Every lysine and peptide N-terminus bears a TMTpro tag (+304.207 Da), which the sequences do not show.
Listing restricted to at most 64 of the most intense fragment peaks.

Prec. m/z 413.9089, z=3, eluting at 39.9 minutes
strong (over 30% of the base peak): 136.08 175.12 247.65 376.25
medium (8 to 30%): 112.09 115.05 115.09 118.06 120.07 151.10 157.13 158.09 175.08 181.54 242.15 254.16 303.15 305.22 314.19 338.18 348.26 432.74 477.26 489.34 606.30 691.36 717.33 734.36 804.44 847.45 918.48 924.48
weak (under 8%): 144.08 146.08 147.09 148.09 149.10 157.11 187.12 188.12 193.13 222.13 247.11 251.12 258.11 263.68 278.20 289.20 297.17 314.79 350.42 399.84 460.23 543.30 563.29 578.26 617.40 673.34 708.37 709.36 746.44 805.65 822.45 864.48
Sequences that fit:
  ALQEYRR - 90%
Mods: only the fixed ones; Order not shown by the fragments: Y5-R6
Peak identities:
mz,ion
112.09,imm R-17
136.08,imm Y
157.11,y1-18
158.09,y1-17
175.12,y1
242.15,internal LQ
247.65,y3^2
258.11,internal QE
305.22,cleaved tag
314.19,y2-17
348.26,a1
376.25,b1
432.74,y6^2
477.26,y3-17
489.34,b2
606.30,y4-17
617.40,b3
734.36,y5-17
746.44,b4
847.45,y6-17
864.48,y6

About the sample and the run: Species sampled: Mus musculus. The sample: strain: Ts65Dn x B6C3F1 offspring; material: cerebral cortex synaptic fraction; extract: Triton-insoluble synaptic fraction. Protease used: trypsin. The mass spectrometer used for acquisition was Orbitrap Fusion.